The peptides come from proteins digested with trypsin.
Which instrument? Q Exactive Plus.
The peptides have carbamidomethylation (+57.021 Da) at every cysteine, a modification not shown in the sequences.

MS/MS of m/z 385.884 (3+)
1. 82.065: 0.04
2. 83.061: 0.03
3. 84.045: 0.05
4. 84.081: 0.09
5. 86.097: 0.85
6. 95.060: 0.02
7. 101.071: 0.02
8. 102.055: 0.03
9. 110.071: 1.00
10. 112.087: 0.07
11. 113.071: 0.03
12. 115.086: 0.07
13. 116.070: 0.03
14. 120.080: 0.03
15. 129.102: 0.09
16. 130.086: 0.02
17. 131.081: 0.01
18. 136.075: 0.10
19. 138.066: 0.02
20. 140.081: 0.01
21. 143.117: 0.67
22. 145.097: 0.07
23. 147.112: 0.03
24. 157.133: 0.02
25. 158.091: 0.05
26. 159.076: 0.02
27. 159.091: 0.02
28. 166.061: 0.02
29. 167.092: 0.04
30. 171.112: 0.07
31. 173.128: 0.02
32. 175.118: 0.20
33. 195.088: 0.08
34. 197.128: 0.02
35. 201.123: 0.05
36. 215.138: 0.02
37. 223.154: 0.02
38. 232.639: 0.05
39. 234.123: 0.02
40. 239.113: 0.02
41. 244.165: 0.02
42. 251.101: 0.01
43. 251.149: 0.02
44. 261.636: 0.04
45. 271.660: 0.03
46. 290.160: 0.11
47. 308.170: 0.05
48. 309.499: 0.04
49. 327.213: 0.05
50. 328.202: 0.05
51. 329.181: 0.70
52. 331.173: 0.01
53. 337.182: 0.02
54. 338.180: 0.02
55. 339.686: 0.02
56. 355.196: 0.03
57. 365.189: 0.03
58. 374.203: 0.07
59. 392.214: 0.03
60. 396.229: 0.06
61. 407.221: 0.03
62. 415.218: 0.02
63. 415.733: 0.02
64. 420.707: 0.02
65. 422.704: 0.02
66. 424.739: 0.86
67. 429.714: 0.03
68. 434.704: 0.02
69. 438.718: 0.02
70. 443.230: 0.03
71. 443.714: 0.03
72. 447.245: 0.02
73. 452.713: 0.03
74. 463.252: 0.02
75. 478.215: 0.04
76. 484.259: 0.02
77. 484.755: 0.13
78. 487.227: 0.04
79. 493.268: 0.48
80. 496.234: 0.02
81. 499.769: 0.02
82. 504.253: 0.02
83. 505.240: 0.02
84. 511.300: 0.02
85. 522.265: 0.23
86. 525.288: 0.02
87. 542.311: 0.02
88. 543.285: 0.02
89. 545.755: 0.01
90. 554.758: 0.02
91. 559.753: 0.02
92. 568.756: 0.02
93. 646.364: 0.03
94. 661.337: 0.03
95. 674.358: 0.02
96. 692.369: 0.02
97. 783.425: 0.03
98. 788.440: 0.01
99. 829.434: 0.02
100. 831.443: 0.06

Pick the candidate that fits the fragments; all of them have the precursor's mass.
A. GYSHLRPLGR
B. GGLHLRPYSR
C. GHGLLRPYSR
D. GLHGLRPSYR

D; GLHGLRPSYR.

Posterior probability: 99%
Explained peaks:
mz,ion
86.097,imm L/I
110.071,imm H
112.087,imm R-NH3
136.075,imm Y
143.117,a2
158.091,y1-NH3
167.092,HG-CO internal
171.112,b2
175.118,y1
195.088,HG internal
223.154,LH-CO internal
251.101,SY internal
251.149,LH internal
261.636,y4++
290.160,b3-H2O
308.170,b3
327.213,GLR internal
329.181,y8+++
331.173,y5-NH3++
338.180,y2
339.686,y5++
365.189,b4
396.229,y6++
415.733,y7-H2O++
424.739,y7++
484.259,y8-H2O++
484.755,y8-NH3++
493.268,y8++
504.253,y4-H2O
505.240,y4-NH3
522.265,y4
661.337,y5-NH3
831.443,y7-NH3